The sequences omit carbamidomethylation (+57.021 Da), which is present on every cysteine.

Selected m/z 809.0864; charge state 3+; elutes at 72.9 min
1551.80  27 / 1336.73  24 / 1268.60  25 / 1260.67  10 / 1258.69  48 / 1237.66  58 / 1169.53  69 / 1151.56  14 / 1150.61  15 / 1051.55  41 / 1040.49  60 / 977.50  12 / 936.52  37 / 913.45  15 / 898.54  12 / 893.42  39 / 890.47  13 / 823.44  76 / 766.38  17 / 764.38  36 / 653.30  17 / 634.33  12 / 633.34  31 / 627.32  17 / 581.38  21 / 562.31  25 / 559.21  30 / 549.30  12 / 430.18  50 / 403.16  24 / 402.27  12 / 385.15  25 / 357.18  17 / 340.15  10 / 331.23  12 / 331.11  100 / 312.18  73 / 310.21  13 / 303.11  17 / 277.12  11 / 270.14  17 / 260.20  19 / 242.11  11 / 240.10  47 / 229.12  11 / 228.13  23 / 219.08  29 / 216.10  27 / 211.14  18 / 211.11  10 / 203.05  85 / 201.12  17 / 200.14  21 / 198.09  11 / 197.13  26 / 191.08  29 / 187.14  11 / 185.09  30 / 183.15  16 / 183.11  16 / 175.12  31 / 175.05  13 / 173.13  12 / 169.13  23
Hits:
1. SMTTVGPSISQVSVDLPVSLDHR (firm, 99%)
Mods: none | Share of listed intensity explained: 29% | Cleavages seen: 11 of 22 | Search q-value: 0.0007 | From protein: Uncharacterized protein (IQCN, A0AC11ESG5) | Position in protein: 2249-2271 | Species: Ovis aries | Order taken from the database: S1-M2, T3-I9, S10-Q11, P17-V18, S19-D21
Fragment assignments: {"823.44": "y7", "312.18": "y2", "1237.66": "y11", "1051.55": "y9", "936.52": "y8", "175.12": "y1", "191.08": "a2", "219.08": "b2", "1551.80": "y14", "403.16": "b4-H2O", "1336.73": "y12", "627.32": "y5", "1150.61": "y10", "310.21": "int. LPV", "242.11": "int. GPS"}

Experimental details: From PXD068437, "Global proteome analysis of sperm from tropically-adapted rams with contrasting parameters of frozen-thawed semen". Source species: Ovis aries. Sample details: strain: hair sheep. Cleaved with trypsin. The mass spectrometer was Q Exactive Plus.